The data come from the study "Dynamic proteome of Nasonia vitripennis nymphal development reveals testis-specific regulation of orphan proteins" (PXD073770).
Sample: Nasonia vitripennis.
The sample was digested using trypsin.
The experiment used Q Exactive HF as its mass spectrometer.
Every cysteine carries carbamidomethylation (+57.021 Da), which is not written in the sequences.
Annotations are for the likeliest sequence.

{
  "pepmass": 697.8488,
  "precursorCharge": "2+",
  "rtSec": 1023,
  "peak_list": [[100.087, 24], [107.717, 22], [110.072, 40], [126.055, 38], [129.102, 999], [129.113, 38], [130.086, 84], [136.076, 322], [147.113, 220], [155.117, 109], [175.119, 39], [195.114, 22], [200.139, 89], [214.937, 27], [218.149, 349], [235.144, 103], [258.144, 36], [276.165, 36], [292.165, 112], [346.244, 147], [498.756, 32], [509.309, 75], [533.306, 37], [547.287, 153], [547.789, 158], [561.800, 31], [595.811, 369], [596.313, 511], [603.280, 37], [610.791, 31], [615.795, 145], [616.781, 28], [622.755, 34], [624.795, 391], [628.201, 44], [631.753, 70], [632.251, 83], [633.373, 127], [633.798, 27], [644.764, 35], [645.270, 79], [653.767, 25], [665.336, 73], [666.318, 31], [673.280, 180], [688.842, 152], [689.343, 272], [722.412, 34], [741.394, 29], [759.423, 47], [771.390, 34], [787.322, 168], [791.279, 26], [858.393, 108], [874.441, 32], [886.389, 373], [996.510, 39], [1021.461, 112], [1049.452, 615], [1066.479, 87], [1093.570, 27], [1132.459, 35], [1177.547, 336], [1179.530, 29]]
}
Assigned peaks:
129.102	y1-H2O
129.113	immonium R
130.086	y1-NH3
136.076	immonium Y
147.113	y1
200.139	y2-H2O
218.149	y2
292.165	int(YK)
346.244	y3
509.309	y4
561.800	y9 2+
615.795	b10-H2O 2+
624.795	b10 2+
673.280	b5
688.842	precursor-H2O 2+
722.412	y6
787.322	b6
858.393	a7
886.389	b7
1021.461	a8
1049.452	b8
1177.547	b9
Call: (ac)-TEREDNVYKAK
Estimated probability: 99%
Modifications: acetylation on the N-terminus
Elemental formula: C59H95N17O22
Theoretical neutral mass: 1393.6838 Da
Intensity explained: 62%
Backbone bonds with an ion: 7 of 10
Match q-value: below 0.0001
Precursor neutral mass: 1393.683 Da
Residues whose order the peaks leave open: T1-E2, R3-D5